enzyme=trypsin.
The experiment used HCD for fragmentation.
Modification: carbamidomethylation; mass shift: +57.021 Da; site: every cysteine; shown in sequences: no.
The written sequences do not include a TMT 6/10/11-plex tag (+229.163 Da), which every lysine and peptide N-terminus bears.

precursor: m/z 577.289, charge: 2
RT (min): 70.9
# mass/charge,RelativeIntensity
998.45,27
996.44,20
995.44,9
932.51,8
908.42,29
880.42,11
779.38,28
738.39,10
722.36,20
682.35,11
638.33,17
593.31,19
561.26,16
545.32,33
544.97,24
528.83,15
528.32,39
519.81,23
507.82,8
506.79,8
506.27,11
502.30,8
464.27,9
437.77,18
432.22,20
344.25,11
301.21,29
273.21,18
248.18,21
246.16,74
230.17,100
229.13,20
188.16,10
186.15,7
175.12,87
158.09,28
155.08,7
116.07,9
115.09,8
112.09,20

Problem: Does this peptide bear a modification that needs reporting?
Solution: No.

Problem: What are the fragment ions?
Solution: y1 +R (175.12) | y2 +A (246.16) | y4 +GE (432.22) | y5 +E (561.26) | b1 +A (301.21) | b2 +Y (464.27) | b3 +E (593.31) | b4 +E (722.36) | b5 +G (779.38) | b6 +E (908.42) | y1-NH3 (158.09) | y2-NH3 (229.13) | a1 (273.21) | a6 (880.42) | imm R-NH3 (112.09) | tag ion (230.17)

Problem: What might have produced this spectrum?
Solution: AYEEGEAR (very strong, 99%)

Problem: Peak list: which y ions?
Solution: y1, y2, y4 and y5.

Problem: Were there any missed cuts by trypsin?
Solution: None.

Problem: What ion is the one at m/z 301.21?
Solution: Peak m/z 301.21 -> b1: the first residue (A), charge 1+.

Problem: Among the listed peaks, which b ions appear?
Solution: b1, b2, b3, b4, b5 and b6.